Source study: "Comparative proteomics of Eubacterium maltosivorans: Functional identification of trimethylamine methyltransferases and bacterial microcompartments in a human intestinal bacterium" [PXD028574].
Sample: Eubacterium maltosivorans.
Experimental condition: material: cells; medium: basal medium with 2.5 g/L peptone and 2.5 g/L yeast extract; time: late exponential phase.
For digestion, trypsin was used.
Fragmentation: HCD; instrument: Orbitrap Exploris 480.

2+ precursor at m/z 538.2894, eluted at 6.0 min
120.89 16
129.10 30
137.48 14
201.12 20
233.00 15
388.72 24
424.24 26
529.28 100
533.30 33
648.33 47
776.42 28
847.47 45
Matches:
  EVAKDLSSAR, probability 90%
Mods: none
Molecular formula: C44H78N14O17
Matched intensity: 81%
Bond coverage: 4 of 9
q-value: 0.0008
Protein: NADP-dependent glyceraldehyde-3-phosphate dehydrogenase (CPZ25_001000, A0A4P9C3U5)
Location: 104-113
Species: Eubacterium maltosivorans
Residues whose order the peaks leave open: E1-V2, L6-R10
Annotation: a2 201.12 | y7(2+) 388.72 | y8(2+) 424.24 | precursor-H2O(2+) 529.28 | y5 533.30 | y6 648.33 | y7 776.42 | y8 847.47